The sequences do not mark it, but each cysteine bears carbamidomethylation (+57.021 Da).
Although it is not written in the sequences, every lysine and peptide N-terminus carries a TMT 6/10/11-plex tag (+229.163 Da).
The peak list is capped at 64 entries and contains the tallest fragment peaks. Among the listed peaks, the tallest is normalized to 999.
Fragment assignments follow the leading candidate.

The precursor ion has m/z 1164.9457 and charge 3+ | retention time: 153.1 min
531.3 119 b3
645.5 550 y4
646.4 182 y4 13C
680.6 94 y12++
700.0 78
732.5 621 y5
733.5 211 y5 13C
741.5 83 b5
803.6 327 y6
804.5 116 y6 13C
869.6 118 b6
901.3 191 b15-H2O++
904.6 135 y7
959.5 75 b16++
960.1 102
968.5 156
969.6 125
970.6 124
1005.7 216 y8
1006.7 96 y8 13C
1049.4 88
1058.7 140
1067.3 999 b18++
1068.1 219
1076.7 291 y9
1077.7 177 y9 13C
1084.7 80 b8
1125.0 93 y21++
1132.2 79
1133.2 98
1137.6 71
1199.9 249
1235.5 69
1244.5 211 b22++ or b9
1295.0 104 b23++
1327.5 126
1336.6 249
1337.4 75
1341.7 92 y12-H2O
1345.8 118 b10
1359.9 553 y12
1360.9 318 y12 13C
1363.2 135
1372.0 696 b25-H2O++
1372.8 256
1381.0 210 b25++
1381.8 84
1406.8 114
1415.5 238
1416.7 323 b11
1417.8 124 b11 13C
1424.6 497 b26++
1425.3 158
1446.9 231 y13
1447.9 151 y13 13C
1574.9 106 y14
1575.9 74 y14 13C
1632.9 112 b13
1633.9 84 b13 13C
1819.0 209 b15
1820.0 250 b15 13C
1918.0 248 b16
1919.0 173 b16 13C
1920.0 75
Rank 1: LSTPLQTNCTASESVVQSPSVATTASPATK with an M+1 precursor (75%) or LSTPLQTNCTASESVVQ[Deamidated]SPSVATTASPATK (5%)
Species: Mus musculus; Precursor neutral mass: 3491.815 Da (M+1 peak)

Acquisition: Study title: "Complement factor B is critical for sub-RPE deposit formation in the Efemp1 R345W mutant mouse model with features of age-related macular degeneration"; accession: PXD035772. The biological material was derived from Mus musculus. Peptides were produced with trypsin as the protease. Recorded with CID fragmentation (instrument: Orbitrap Fusion Lumos). The fragment scans are low resolution (about ±0.5 m/z).